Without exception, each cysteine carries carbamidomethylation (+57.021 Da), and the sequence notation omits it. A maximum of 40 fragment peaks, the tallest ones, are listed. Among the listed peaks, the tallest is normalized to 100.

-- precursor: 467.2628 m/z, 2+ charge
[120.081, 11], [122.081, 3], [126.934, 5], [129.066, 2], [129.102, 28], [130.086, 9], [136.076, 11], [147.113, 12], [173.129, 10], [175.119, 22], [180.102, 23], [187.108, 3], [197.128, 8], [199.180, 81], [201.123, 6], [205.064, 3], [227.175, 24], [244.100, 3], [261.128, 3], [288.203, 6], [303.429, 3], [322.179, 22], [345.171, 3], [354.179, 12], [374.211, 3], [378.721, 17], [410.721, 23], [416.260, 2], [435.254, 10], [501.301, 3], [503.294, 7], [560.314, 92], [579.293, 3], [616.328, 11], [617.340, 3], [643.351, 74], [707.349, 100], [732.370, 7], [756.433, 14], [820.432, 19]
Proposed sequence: ILM(ox)GSQIR
Certainty: firm
Modifications: oxidation on M3; Calculated monoisotopic mass: 932.5113 Da; Mass error: -0.3 ppm; Intensity explained: 76%; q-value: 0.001; Protein: cAMP-dependent protein kinase type I-alpha regulatory subunit (PRKAR1A, A0A2B4RPG0); Position in protein: 226-233; Observed mass: 932.511 Da; Stretches of unproven order: none
Identified fragments: 175.119 [y1]; 288.203 [y2]; 416.260 [y3]; 503.294 [y4]; 560.314 [y5]; 707.349 [y6]; 354.179 [y6(2+)]; 820.432 [y7]; 410.721 [y7(2+)]; 227.175 [b2]; 374.211 [b3]; 643.351 [y6-CH4SO]; 322.179 [y6-CH4SO(2+)]; 345.171 [y6-H2O(2+)]; 756.433 [y7-CH4SO]; 378.721 [y7-CH4SO(2+)]; 199.180 [a2]; 205.064 [M(ox)G internal]; 261.128 [LM(ox) internal]

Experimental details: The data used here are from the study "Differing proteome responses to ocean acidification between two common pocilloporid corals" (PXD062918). The sample was taken from Stylophora pistillata. Sample conditions: material: whole body tissue; treatment: seawater pCO2 ~940 ppm; time: 62 days; medium: seawater at 28 C; method: Q Exactive HF, label-free. Proteolytic enzyme: trypsin. Fragmentation mode: HCD.